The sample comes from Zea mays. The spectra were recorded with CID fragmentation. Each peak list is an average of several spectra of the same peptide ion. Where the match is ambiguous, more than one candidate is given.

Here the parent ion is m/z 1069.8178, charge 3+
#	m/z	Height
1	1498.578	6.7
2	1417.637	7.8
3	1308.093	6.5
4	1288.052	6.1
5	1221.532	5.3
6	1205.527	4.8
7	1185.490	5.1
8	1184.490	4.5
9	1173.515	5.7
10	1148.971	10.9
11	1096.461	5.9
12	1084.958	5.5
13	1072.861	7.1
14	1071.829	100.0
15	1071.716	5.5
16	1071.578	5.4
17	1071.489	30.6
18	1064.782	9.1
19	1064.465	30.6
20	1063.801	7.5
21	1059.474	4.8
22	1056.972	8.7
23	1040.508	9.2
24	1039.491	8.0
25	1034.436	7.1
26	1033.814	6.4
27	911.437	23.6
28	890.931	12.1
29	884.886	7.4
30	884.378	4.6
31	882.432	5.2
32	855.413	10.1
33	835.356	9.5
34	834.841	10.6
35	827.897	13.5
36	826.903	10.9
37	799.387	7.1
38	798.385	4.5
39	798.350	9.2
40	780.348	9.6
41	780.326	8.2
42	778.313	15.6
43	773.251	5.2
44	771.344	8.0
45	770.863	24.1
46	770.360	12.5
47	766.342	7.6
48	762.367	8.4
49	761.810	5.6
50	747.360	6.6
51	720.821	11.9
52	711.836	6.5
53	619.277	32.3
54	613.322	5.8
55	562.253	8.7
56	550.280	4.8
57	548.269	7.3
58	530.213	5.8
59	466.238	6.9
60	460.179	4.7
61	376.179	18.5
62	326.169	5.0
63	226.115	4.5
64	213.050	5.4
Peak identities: 376.179: y3; 562.253: y4; 619.277: y5; 766.342: y6; 1096.461: y9; 1498.578: y13; 778.313: y14^2; 834.841: y15^2; 884.378: y16^2; 1034.436: y19^2; 1084.958: y20^2; 1148.971: y21^2; 1205.527: y22^2; 548.269: b5; 798.350: b7; 911.437: b8; 1039.491: b9; 780.348: b7-H2O; 770.360: a7; 1063.801: precursor-H2O^3; 835.356: y15^2 isotope; 884.886: y16^2 isotope; 1040.508: b9 isotope
Ranked matches:
* SPSYLSYIQTN(deam)GQVLGADESDNTFGWDNK (90%)
* SPSYLSYIQTNGQ(deam)VLGADESDNTFGWDNK (5%)
Monoisotopic mass: 3206.4316 Da; Share of listed intensity explained: 36%; Order taken from the database: S1-L5, S6-Y7, N11-Q13, A17-S20, D21-T23, D27-K29